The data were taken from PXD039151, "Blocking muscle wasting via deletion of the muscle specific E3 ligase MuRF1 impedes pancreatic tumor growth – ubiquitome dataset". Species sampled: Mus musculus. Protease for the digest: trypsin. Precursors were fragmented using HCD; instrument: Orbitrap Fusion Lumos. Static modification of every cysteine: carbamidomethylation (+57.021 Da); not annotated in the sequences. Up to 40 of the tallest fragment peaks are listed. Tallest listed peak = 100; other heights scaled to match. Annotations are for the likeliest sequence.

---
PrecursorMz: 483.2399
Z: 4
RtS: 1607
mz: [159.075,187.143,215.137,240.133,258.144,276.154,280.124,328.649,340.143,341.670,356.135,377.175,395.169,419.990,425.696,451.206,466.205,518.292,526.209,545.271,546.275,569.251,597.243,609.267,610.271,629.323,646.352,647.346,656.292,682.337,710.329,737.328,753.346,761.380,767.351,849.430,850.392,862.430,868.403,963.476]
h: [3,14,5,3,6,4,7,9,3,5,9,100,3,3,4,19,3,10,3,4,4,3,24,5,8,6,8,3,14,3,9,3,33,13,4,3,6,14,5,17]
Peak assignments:
ion	m/z
b6	597.243
y7	963.476
y6	862.430
y5	761.380
y3	518.292
b7	710.329
y4	646.352
y4-17	629.323
b9-18	850.392
y2-18	258.144
b9	868.403
b9-18^2+	425.696
y2	276.154
a6	569.251
b3	340.143
a7	682.337
b5	526.209
int AHEG	395.169
Proposed peptide: MAHEGALTGVTTDQK[+114.0429]EK
Posterior probability: 98%
Chemical formula: C79H132N24O30S; Monoisotopic mass: 1928.9262 Da; Matched intensity: 35%; Bonds covered: 11 of 16; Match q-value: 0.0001; Protein: Titin (Ttn, A2ASS6); Residues: 1828-1844; Protein's organism: Mus musculus; Neutral mass: 1928.930 Da; Order not fixed by the main ion series: M1-H3, E4-G5, T8-G9, E16-K17